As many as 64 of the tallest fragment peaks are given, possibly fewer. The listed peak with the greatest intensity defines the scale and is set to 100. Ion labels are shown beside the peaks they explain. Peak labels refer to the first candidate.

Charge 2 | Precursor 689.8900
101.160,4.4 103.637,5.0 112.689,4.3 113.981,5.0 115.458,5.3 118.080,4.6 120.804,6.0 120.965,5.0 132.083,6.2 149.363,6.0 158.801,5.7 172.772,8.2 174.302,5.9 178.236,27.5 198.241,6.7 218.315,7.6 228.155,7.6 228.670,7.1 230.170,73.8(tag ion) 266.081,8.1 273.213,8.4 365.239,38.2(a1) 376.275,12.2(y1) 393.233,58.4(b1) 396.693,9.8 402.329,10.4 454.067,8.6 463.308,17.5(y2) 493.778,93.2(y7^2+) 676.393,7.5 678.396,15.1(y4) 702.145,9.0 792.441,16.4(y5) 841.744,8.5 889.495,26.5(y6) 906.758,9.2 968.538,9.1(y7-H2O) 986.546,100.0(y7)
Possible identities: {"(tmt)-YPPNSQSK(tmt)": "secure"}
Calculated mass: 1377.7658 Da | Cleavages seen: 6 of 7 | Taxon: Felis catus | Precursor neutral mass: 1377.765 Da | Residues the ladder does not order: S5-Q6

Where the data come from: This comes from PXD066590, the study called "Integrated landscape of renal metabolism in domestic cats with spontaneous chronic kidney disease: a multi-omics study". Origin (species): Felis catus. The sample: material: kidney medulla. The proteins had been digested by trypsin. The mass spectrometer used for acquisition was Orbitrap Fusion Lumos.